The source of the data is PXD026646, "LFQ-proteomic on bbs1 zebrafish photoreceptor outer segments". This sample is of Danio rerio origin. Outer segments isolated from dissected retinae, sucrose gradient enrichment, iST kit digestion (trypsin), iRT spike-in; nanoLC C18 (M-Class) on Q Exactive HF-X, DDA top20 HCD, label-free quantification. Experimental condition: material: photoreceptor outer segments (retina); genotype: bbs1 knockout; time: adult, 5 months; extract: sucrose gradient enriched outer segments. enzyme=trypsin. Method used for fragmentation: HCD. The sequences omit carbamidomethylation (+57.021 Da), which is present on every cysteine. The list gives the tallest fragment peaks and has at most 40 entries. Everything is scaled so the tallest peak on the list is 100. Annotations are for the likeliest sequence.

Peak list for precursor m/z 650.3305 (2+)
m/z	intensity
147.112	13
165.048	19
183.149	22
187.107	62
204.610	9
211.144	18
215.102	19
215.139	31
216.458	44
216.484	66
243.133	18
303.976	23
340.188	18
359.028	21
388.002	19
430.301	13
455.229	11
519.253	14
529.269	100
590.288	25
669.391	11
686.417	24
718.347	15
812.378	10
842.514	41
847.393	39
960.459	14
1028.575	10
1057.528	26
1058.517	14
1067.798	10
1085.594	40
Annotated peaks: 519.253 [y(5)], 590.288 [y(6)], 718.347 [y(7)], 847.393 [y(8)], 960.459 [y(9)], 1057.528 [y(10)], 529.269 [y(10)^2], 243.133 [b(2)], 340.188 [b(3)], 215.139 [a(2)]
Best match: ELPLEQASDAAR
Confidence: confident
Molecular formula: C54H90N16O21; Monoisotopic mass: 1298.6466 Da; Precursor error: -0.2 ppm; Explained intensity: 37%; Cleavages seen: 6 of 11; Protein: Synaptogyrin (syngr3b, A7E288); Taxon: Danio rerio; Neutral mass: 1298.646 Da; Order not shown by the fragments: E1-L2, S8-R12
Likely also present: DVGGEGVQQGLLK/2 at m/z 650.35, with 147.112 [y(1)], 215.102 [b(2)], 430.301 [y(4)], 686.417 [y(6)], 842.514 [y(8)], 1028.575 [y(10)], 1085.594 [y(11)]